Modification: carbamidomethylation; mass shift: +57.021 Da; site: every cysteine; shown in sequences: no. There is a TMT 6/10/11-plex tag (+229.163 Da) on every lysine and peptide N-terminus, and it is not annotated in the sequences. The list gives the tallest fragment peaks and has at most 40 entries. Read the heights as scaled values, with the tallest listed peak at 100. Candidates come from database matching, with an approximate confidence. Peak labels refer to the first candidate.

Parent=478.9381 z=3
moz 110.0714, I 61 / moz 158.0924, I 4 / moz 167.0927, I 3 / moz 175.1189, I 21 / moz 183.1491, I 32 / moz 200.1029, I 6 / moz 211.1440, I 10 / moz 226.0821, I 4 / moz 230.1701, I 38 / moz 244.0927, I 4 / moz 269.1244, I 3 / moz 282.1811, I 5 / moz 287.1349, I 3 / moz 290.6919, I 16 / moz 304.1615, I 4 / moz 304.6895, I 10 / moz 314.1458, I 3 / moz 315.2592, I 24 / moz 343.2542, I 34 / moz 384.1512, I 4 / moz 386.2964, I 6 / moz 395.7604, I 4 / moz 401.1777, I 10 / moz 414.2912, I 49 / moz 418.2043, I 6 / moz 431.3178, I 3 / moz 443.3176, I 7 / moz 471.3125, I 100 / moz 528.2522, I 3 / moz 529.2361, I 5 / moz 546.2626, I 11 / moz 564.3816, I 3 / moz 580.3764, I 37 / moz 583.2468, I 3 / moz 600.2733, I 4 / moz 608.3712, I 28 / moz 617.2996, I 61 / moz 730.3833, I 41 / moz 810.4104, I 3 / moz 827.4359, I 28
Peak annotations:
175.1189  y1 +R
304.1615  y2 +E
418.2043  y3 +N
546.2626  y4 +Q
617.2996  y5 +A
730.3833  y6 +L
827.4359  y7 +P
343.2542  b1 +I
414.2912  b2 +A
471.3125  b3 +G
608.3712  b4 +H
304.6895  b4 2+
158.0924  y1-NH3
287.1349  y2-NH3
401.1777  y3-NH3
528.2522  y4-H2O
529.2361  y4-NH3
600.2733  y5-NH3
810.4104  y7-NH3
315.2592  a1
386.2964  a2
443.3176  a3
580.3764  a4
183.1491  int. PL-CO
200.1029  int. AQ
211.1440  int. PL
226.0821  int. NE-H2O
244.0927  int. NE
282.1811  int. PLA
314.1458  int. AQN
110.0714  Imm-H
230.1701  intact tag
ID: IAGHPLAQNER - high, 99%
Elemental formula: C59[13C]4H104N19[15N]O18; Calculated mass: 1433.7942 Da; Intensity explained: 94%; Bond coverage: 10 of 10; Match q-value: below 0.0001; Source protein: Sorting nexin-12 (Snx12, O70493); Location: 129-139; Measured neutral mass: 1433.792 Da; Residues whose order the peaks leave open: none

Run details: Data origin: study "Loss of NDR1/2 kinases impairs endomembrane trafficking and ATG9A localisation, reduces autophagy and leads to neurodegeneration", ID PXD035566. The biological material was derived from Mus musculus. The enzyme used for digestion was trypsin. Recorded with HCD fragmentation (instrument: Orbitrap Eclipse).